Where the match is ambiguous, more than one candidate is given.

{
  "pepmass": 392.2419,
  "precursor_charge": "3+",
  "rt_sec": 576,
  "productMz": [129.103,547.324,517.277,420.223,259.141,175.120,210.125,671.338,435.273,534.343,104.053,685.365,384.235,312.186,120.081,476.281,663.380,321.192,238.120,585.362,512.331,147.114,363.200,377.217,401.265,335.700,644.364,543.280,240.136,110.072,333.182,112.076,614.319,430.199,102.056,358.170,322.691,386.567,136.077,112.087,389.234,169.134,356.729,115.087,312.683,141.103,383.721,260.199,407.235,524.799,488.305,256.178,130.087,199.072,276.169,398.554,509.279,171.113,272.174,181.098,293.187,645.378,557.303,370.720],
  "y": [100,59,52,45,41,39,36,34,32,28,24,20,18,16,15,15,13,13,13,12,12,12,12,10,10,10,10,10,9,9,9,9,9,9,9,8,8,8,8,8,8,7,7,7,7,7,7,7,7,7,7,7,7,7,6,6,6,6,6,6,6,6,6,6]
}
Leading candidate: RVQKEVFIR
Certainty: near certain
Competing matches: nothing close
Calculated monoisotopic mass: 1173.6982 Da | Share of listed intensity explained: 24% | Bond coverage: 6 of 8 | From protein: Tat-linked quality control protein TatD (DEACI_0506, A0A8S0WE54) | Location: 105-113 | Taxon: Acididesulfobacillus acetoxydans | Residues whose order the peaks leave open: R1-V2, F7-I8
Ion assignments: y1 175.120 | y3 435.273 | y4 534.343 | y5 663.380 | b2 256.178 | b3 384.235 | b4 512.331 | b5 2+ 321.192 | b6 2+ 370.720 | y5-H2O 645.378 | b5-H2O 2+ 312.186 | prec-NH3 3+ 386.567 | Imm-E 102.056 | Imm-R-NH3 112.087 | Imm-F 120.081

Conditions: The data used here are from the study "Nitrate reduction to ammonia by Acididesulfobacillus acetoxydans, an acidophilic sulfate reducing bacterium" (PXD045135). Sample origin: Acididesulfobacillus acetoxydans. Sample details: strain: DSM 29876; material: cells; medium: anoxic basal medium with glycerol and yeast extract; time: mid-exponential phase; treatment: sulfate as electron acceptor (20 mM sulfate). The digest was prepared with trypsin. Which instrument and fragmentation? Orbitrap Exploris 480 and HCD.